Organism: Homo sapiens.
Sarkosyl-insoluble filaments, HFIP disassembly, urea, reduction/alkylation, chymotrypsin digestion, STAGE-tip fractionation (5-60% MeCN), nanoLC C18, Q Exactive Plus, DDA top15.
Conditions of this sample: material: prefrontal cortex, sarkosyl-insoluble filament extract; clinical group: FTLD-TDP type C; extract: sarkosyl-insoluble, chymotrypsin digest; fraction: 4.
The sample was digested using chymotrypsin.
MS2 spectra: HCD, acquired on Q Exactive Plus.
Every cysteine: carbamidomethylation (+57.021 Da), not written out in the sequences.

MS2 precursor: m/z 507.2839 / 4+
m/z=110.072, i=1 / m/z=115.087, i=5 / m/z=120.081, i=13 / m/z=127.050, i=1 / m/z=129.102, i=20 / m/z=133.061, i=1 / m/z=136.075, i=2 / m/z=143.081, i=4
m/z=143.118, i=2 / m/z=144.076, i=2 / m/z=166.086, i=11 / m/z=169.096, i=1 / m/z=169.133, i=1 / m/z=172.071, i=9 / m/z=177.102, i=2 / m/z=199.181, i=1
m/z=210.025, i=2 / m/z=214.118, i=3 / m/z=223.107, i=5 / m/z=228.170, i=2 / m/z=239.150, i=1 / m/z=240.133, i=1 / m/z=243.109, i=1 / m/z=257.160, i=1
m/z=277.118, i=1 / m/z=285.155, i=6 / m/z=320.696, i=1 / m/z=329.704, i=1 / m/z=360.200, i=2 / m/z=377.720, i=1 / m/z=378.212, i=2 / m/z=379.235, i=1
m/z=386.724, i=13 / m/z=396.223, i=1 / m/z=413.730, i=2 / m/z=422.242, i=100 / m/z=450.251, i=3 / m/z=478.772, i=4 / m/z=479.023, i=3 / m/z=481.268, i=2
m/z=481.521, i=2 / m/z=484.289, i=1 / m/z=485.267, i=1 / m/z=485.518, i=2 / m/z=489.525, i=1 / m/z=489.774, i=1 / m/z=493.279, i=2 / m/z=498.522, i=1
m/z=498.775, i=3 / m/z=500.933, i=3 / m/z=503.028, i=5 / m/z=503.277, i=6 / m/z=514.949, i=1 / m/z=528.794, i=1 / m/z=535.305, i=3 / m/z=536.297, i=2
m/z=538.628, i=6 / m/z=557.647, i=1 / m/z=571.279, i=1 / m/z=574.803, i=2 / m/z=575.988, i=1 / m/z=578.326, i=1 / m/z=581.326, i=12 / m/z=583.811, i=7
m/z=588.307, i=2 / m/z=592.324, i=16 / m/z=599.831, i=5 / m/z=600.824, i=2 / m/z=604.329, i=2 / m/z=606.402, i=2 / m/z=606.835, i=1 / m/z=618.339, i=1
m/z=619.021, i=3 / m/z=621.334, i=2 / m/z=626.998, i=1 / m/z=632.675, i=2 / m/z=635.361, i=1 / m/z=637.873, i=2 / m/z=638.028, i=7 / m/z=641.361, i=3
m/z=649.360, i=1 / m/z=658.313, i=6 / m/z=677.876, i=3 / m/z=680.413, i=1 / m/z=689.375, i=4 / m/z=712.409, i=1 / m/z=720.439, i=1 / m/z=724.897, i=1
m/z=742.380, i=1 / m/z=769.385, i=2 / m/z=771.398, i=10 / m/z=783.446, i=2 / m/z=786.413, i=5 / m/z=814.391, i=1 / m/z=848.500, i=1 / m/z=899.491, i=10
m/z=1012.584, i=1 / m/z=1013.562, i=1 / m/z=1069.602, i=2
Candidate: NGIKISGREIDVRLDRNA
Confidence in the match: near certain, 99%
Modified residues: none; Formula: C84H148N30O28; Theoretical neutral mass: 2025.1079 Da; Mass error: -0.7 ppm; Explained intensity: 50%; Bond coverage: 10 of 17; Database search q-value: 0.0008; Source protein: Myelin expression factor 2 (MYEF2, Q9P2K5); Residues: 583-600; Protein's organism: Homo sapiens; Observed mass: 2025.106 Da; Termini: one end was not made by the enzyme; Stretches of unproven order: S6-R8, I10-D11, V12-R13, L14-D15, R16-A18
Fragment matches: 422.24: y7^2, 592.32: b11^2, 581.33: y15^3, 172.07: b2, 638.03: y17^3, 583.81: b11-NH3^2, 503.28: precursor-NH3^4 isotope, 285.16: b3, 538.63: y14^3, 503.03: precursor-NH3^4, 478.77: y17^4, 619.02: y16^3, 500.93: y13^3, 479.02: y17^4 isotope, 144.08: a2, 413.73: y7-NH3^2, 588.31: y5, 600.82: y10^2, 360.20: y3, 536.30: y9^2, 396.22: b4-NH3, 742.38: y13-NH3^2, 257.16: a3, 571.28: y5-NH3, 484.29: int(IDVR), 1013.56: precursor^2